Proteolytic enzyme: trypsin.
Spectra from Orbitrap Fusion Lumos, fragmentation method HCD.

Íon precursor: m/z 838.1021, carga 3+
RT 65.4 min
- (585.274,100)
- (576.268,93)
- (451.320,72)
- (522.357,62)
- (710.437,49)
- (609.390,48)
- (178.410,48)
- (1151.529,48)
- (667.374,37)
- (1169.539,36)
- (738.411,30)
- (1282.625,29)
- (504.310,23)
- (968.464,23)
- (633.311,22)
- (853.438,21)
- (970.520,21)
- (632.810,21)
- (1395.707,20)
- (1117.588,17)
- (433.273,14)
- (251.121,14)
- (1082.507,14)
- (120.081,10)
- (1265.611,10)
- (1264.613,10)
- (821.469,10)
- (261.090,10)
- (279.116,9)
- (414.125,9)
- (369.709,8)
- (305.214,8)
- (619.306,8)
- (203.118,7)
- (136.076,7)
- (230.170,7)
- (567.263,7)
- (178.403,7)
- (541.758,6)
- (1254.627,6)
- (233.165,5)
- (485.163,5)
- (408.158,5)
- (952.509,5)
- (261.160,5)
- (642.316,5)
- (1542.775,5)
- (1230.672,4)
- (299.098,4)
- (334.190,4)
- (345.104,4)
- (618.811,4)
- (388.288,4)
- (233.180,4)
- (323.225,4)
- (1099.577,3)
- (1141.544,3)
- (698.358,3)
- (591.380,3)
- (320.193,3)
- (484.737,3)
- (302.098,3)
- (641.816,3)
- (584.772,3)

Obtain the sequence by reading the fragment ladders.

Taking the precursor at m/z 838.1021 with its charge of 3+, we get a neutral mass of 2511.284 Da.

y ladder as read from the C-terminus, with water plus a proton (19.018) as the base:
y1 451.320: +432.302 = K(+304.21)
y2 522.357: +71.037 = A
y3 609.390: +87.033 = S
y4 710.437: +101.047 = T
y6 970.520: +260.083 = tentatively E + M, order unknown
y7 1117.588: +147.068 = F
y8 1230.672: +113.084 = L/I
What remains between the final y ion and the whole peptide (MH+)? 1281.62 = a gap, not read here

b-ion series, N-terminus onward, starting at 1.007 (a proton):
b1 433.273: +432.266 = Q with the terminal +304.21
b2 504.310: +71.037 = A
b3 667.374: +163.064 = Y
b4 738.411: +71.037 = A
b5 853.438: +115.027 = D
b6 968.464: +115.026 = D
b7 1082.507: +114.043 = N
b8 1169.539: +87.032 = S
b9 1282.625: +113.086 = L/I
b10 1395.707: +113.082 = L/I
b11 1542.775: +147.068 = F

Combined: (tmtpro)-QAYADDNSLLF[260.083 Da]TSAK(tmtpro). These steps give only the mass of each gap. L is written for L/I.

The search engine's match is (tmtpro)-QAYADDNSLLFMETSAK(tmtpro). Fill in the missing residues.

Gap 260.083 -> ME (260.083)
The whole peptide comes to 2511.281 Da, against 2511.284 measured.

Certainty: 99%
Labelled peaks:
120.081,imm F
136.076,imm Y
233.165,internal LF-CO
251.121,internal FM-CO
261.090,internal ME
261.160,internal LF
279.116,internal FM
302.098,internal ADD
305.214,cleaved tag
345.104,internal DDN
408.158,internal FME
433.273,b(1)
451.320,y(1)
504.310,b(2)
522.357,y(2)
591.380,y(3)-H2O
609.390,y(3)
667.374,b(3)
710.437,y(4)
738.411,b(4)
821.469,y(5)-H2O
853.438,b(5)
952.509,y(6)-H2O
968.464,b(6)
970.520,y(6)
1082.507,b(7)
1099.577,y(7)-H2O
1117.588,y(7)
1141.544,a(8)
1151.529,b(8)-H2O
1169.539,b(8)
1230.672,y(8)
1254.627,a(9)
1264.613,b(9)-H2O
1265.611,b(9)-H2O 13C
1282.625,b(9)
1395.707,b(10)
1542.775,b(11)